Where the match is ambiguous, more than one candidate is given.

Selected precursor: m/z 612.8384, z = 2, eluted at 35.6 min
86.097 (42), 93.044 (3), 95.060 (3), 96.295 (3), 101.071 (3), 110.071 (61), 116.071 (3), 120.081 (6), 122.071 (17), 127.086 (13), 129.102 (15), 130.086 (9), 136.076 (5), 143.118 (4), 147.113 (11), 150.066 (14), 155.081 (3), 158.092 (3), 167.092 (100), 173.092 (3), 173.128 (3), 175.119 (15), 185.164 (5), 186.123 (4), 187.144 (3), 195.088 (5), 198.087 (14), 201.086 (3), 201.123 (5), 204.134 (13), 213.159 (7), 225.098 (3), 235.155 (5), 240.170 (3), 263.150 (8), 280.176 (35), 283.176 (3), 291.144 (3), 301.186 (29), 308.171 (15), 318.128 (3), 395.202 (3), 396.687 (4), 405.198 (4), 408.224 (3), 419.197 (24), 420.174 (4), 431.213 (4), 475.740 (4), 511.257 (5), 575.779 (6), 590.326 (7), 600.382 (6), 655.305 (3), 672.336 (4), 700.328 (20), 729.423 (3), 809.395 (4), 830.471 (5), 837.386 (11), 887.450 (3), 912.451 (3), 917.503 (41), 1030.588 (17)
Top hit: H[Carbamidomethyl]LSTEIIQAR (confidence 0.55) or [Carbamidomethyl]-HLSTEIIQAR (confidence 0.35)
Source protein: Polyamine aminopropyltransferase (speE, P66834); Taxon: Escherichia coli; Measured neutral mass: 1223.662 Da
Fragment assignments (best match): a1 at 167.092 | immonium H at 110.071 | immonium L/I at 86.097 | y8 at 917.503 | a2 at 280.176 | y9 at 1030.588 | y1 at 175.119 | b2 at 308.171 | y5 at 600.382 | y7 at 830.471 | int LS at 201.123 | int LSTE at 431.213 | immonium Q at 101.071 | y1-17 at 158.092 | int STE at 318.128 | y6 at 729.423 | int LS-28 at 173.128 | b3 at 395.202

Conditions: The sample was obtained from Escherichia coli. Proteolytic enzyme: trypsin. Acquisition details: instrument Q Exactive, fragmentation HCD.